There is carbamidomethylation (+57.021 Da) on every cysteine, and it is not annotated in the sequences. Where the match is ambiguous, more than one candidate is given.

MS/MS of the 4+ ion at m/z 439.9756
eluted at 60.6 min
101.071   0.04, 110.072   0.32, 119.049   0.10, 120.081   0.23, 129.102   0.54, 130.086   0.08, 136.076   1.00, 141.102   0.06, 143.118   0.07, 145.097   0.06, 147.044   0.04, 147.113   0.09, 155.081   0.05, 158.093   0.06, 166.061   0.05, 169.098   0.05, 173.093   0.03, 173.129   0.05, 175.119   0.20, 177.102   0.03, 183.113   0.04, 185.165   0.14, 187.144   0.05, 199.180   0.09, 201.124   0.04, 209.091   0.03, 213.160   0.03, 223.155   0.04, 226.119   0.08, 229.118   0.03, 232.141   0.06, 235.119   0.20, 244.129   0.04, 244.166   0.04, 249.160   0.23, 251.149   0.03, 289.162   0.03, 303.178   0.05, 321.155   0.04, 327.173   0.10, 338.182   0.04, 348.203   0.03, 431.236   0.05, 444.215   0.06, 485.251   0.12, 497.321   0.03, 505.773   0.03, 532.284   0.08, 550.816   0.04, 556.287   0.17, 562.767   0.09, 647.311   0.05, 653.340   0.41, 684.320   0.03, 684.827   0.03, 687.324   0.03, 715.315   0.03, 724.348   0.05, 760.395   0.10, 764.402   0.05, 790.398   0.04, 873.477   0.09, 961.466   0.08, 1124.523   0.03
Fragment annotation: {"175.119": "y1", "338.182": "y2", "485.251": "y3", "556.287": "y4", "653.340": "y5", "327.173": "y5++", "790.398": "y6", "961.466": "y8", "321.155": "y8+++", "1124.523": "y9", "562.767": "y9++", "684.320": "y11++", "158.093": "y1-NH3", "444.215": "y7-NH3++", "249.160": "a2", "141.102": "int PA-CO", "169.098": "int PA", "201.124": "int ID-CO", "229.118": "int ID", "235.119": "int HP", "244.129": "int DK", "110.072": "Imm-H", "120.081": "Imm-F", "136.076": "Imm-Y", "684.827": "y11++ 13C"}
Assignment: YIIDKYGNHPAFYR 0.99
Error: +0.0 ppm; Intensity explained: 59%; Bond coverage: 9 of 13; From protein: Glycoprotein endo-alpha-1,2-mannosidase (MANEA, Q5SRI9); Protein's organism: Homo sapiens; Precursor neutral mass: 1755.873 Da; Stretches of unproven order: Y1-I3, D4-K5, G7-N8

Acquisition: The sample originates from Homo sapiens. The sample: material: primary fibroblasts; treatment: interleukin 1-beta; extract: cytoplasmic fraction; method: Q Exactive, data-dependent, label-free. The proteins underwent trypsin digestion. Fragmentation by HCD.